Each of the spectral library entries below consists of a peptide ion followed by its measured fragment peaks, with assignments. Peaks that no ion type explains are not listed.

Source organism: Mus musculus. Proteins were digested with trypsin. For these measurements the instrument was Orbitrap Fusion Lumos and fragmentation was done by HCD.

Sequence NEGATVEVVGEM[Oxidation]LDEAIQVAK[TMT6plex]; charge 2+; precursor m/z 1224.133
> 173.128/9 TV-CO internal
> 183.113/8 TV-H2O internal
> 201.123/16 TV internal
> 212.103/10 GAT-H2O internal
> 216.098/11 a2
> 226.082/11 b2-H2O
> 229.118/17 VE internal
> 230.113/8 GAT internal
> 230.170/27 intact tag
> 244.093/53 b2
> 284.088/8 b3-NH3
> 301.114/41 b3
> 316.114/9 DEA internal
> 328.187/8 VEV internal
> 330.166/15 TVE internal
> 334.107/11 GEM[Oxidation] internal
> 355.125/7 b4-NH3
> 372.152/19 b4
> 376.276/65 y1
> 429.198/9 LDEA internal
> 447.313/100 y2
> 455.189/27 b5-H2O
> 456.173/13 b5-NH3
> 473.199/14 b5
> 546.382/64 y3
> 554.257/19 b6-H2O
> 555.241/9 b6-NH3
> 572.268/9 b6
> 656.430/9 y4-H2O
> 657.414/22 y4-NH3
> 674.440/99 y4
> 683.300/16 b7-H2O
> 684.284/14 b7-NH3
> 701.310/12 b7
> 782.369/7 b8-H2O
> 787.524/53 y5
> 858.561/45 y6
> 969.593/13 y7-H2O
> 987.604/54 y7
> 1102.631/41 y8
> 1215.714/28 y9
> 1298.752/30 y10-CH4SO
> 1427.794/15 y11-CH4SO
> 1484.816/84 y12-CH4SO
> 1548.814/20 y12
> 1583.885/43 y13-CH4SO
> 1647.884/8 y13
> 1682.952/12 y14-CH4SO
> 1811.994/12 y15-CH4SO
How sure: 99%

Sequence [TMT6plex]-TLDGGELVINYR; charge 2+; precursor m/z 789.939
> 136.076/13 imm(Y)
> 175.119/23 y1
> 230.170/69 intact tag
> 244.093/10 GGE internal
> 303.224/12 a1
> 321.156/9 y2-NH3
> 331.218/20 b1
> 435.199/8 y3-NH3
> 559.329/42 b3
> 565.309/7 y4
> 598.341/8 b4-H2O
> 774.417/10 a6
> 777.460/17 y6
> 780.932/8 p-H2O²⁺
> 802.415/61 b6
> 887.504/10 a7
> 915.499/50 b7
> 1014.567/32 b8
> 1020.548/100 y9
> 1127.646/10 b9
> 1135.574/19 y10
> 1248.661/29 y11
How sure: 99%

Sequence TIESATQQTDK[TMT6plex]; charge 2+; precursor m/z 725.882
> 187.144/100 a2
> 199.071/9 ES-H2O internal
> 212.103/10 TQ-H2O internal
> 215.139/36 b2
> 217.082/6 ES internal
> 230.113/10 TQ internal
> 230.170/41 intact tag
> 344.182/12 b3
> 376.276/74 y1
> 415.732/7 y5-H2O²⁺
> 431.212/6 b4
> 491.303/29 y2
> 592.350/65 y3
> 702.400/10 y4-H2O
> 703.383/25 y4-NH3
> 720.409/61 y4
> 831.440/25 y5-NH3
> 848.469/22 y5
> 949.514/50 y6
> 1020.553/21 y7
> 1075.481/6 b10
> 1107.585/27 y8
> 1236.625/18 y9
How sure: 99%

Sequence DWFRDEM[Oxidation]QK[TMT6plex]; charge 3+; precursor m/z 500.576
> 120.081/10 imm(F)
> 159.092/12 imm(W)
> 230.170/32 intact tag
> 274.119/63 a2
> 284.103/10 b2-H2O
> 302.114/11 b2
> 376.276/46 y1
> 419.204/13 FRD internal
> 487.308/26 y2-NH3
> 494.275/14 y6-CH4SO²⁺
> 504.335/26 y2
> 526.274/4 y6²⁺
> 548.247/11 FRDE internal
> 567.809/100 y7-CH4SO²⁺
> 587.372/10 y3-CH4SO
> 590.803/3 y7-H2O²⁺
> 591.295/5 y7-NH3²⁺
> 599.808/21 y7²⁺
> 605.283/5 b4
> 716.414/4 y4-CH4SO
> 720.310/9 b5
> 821.357/14 a6
> 831.440/9 y5-CH4SO
> 849.352/15 b6
How sure: 99%